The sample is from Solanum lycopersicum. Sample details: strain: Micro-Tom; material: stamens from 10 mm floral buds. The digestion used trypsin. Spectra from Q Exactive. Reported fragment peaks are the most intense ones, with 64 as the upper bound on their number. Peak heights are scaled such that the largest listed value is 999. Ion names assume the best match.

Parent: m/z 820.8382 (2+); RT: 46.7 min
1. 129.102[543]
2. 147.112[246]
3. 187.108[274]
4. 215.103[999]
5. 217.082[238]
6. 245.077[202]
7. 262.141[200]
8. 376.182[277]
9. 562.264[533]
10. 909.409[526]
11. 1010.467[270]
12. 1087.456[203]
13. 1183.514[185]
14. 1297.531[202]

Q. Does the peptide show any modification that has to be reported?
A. Negative.

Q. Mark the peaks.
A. y1 at 147.112; y2 at 262.141; y3 at 376.182; y4 at 562.264; y7 at 909.409; y8 at 1010.467; y11 at 1297.531; b2 at 215.103; y1-H2O at 129.102; a2 at 187.108; int. DT at 217.082; int. DE at 245.077

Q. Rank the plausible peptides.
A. VDEDGDTSPYWNDK
Est. probability: 99%
Close rivals: none found

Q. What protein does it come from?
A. C2 domain-containing protein (LOC101263030, A0A3Q7HLU6), residues 45 to 58.

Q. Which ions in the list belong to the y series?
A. y1, y2, y3, y4, y7, y8 and y11.

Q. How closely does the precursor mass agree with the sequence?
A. theoretical_mz=820.8392; error=-1.2 ppm.

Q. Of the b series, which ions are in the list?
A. b2.